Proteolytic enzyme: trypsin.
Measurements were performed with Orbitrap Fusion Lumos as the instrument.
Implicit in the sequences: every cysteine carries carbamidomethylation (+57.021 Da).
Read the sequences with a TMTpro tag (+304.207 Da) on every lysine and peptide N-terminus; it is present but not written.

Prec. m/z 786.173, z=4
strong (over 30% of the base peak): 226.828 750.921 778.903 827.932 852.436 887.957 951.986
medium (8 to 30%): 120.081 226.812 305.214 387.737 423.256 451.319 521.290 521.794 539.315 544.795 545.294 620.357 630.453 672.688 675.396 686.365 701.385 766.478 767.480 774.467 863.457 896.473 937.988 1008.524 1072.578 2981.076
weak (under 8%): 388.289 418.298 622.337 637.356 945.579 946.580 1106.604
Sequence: ELAGVAGCAVAIAPPEMYIDMAKR, 0.90
Elemental formula: C126[13C]14H231N31[15N]4O39S3 | Theoretical neutral mass: 3140.6682 Da | Bonds covered: 6 of 23 | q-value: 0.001 | Measured neutral mass: 3140.663 Da | Residues the ladder does not order: E1-G4, A6-V10, A11-I12, P14-M21, A22-R24
Fragment annotation: y3^3 at 226.828; whole tag at 305.214; y14^3 at 637.356; b4 at 675.396; b5 at 774.467; y11^2 at 827.932; y12^2 at 863.457